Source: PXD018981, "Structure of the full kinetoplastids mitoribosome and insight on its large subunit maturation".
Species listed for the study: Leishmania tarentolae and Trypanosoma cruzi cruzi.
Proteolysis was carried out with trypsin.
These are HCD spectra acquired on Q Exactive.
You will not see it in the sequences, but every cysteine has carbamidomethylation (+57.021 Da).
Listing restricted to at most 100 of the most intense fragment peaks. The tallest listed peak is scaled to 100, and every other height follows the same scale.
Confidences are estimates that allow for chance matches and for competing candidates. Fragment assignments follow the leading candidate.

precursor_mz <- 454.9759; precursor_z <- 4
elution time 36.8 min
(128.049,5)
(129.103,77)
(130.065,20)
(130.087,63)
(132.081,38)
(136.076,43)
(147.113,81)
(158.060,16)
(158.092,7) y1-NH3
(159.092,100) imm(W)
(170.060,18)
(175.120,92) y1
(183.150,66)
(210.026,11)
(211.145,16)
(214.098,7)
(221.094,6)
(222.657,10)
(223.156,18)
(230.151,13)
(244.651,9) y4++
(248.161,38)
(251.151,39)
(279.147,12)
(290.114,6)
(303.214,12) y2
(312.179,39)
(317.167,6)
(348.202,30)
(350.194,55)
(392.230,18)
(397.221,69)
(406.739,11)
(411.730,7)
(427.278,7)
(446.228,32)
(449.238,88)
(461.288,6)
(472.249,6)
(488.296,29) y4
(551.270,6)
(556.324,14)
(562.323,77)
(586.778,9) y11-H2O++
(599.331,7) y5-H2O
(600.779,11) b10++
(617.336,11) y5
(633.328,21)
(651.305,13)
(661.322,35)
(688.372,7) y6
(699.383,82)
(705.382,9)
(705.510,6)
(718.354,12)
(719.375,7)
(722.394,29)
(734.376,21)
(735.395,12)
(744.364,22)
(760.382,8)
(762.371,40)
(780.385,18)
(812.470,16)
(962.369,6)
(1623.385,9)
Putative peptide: WQRRPGCMGAEGQKR
P(correct): 0.90
Chemical formula: C74H121N29O21S2; Theoretical neutral mass: 1815.8733 Da; Explained intensity: 17%; Backbone bonds with an ion: 5 of 14; From protein: Large ribosomal subunit protein uL3m (LtaPh_2900300, A0A640KS05); Observed mass: 1815.874 Da